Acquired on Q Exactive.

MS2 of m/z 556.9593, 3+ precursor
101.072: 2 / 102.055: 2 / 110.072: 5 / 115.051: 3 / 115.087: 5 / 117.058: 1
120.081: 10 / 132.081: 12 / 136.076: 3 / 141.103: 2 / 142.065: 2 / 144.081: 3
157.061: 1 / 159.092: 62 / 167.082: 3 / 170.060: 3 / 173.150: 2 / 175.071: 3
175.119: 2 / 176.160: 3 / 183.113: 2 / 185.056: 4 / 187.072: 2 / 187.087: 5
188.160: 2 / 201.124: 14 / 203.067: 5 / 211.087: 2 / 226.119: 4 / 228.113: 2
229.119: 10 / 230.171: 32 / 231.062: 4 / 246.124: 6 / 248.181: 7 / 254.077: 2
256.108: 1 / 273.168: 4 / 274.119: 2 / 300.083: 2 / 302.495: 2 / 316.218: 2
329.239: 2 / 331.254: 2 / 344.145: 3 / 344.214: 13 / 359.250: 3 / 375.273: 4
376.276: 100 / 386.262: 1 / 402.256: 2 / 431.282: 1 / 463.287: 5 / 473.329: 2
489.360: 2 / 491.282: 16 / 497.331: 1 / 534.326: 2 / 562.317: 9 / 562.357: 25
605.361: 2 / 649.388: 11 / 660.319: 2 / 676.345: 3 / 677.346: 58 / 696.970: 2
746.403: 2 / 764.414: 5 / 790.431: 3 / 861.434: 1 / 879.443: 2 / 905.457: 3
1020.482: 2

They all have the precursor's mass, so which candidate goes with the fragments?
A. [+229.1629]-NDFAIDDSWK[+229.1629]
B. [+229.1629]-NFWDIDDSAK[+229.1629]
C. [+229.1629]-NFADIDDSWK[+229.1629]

Option C.

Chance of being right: 0.99
Fragment annotation: imm F = 120.081, imm W = 159.092, DS-CO internal = 175.071, DS-H2O internal = 185.056, AD internal = 187.072, DI-CO internal = 201.124, DS internal = 203.067, DI internal = 229.119, cleaved tag = 230.171, DD internal = 231.062, SW-CO internal = 246.124, SW-H2O internal = 256.108, y2-NH3(2+) = 273.168, SW internal = 274.119, a1 = 316.218, DID internal = 344.145, b1 = 344.214, y1-NH3 = 359.250, y1 = 376.276, a2 = 463.287, b2 = 491.282, a3 = 534.326, b3 = 562.317, y2 = 562.357, y3 = 649.388, b4-NH3 = 660.319, b4 = 677.346, y4-H2O = 746.403, y4 = 764.414, b5 = 790.431, y5-H2O = 861.434, y5 = 879.443, b6 = 905.457, b7 = 1020.482